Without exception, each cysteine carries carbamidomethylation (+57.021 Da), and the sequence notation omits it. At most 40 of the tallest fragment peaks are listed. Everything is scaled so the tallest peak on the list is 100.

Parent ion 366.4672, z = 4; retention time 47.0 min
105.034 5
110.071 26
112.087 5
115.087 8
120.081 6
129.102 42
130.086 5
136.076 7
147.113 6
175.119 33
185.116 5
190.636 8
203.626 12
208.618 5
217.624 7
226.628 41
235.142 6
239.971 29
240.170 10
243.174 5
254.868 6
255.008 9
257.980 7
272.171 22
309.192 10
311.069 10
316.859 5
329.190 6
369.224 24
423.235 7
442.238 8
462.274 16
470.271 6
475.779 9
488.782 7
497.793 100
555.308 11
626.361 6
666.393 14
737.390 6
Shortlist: {"KKPN(deam)ATRPVTPPR": "secure"}
Modified residues: deamidation on N4
Elemental formula: C64H111N21O18
Precursor error: -1.3 ppm
Cleavages seen: 9 of 12
Source protein: Serine/threonine-protein phosphatase PP1-gamma catalytic subunit (PPP1CC, P36873)
Position in protein: 302-314
Organism: Homo sapiens
Annotated peaks:
105.034 5 unknown
110.071 26 unknown
112.087 5 imm. R-NH3
115.087 8 unknown
120.081 6 unknown
129.102 42 b2^2
130.086 5 unknown
136.076 7 unknown
147.113 6 unknown
175.119 33 y1
185.116 5 y3^2
190.636 8 unknown
203.626 12 unknown
208.618 5 unknown
217.624 7 unknown
226.628 41 b4-NH3^2
235.142 6 b4^2
239.971 29 unknown
240.170 10 b2-NH3
243.174 5 unknown
254.868 6 unknown
255.008 9 unknown
257.980 7 unknown
272.171 22 y2
309.192 10 unknown
311.069 10 unknown
316.859 5 unknown
329.190 6 int. ATR
369.224 24 y3
423.235 7 unknown
442.238 8 unknown
462.274 16 y8^2
470.271 6 y4
475.779 9 unknown
488.782 7 b9-NH3^2
497.793 100 y9^2
555.308 11 y10^2
626.361 6 unknown
666.393 14 y6
737.390 6 unknown

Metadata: This one is from Homo sapiens. The digesting enzyme was trypsin. Fragmentation: HCD.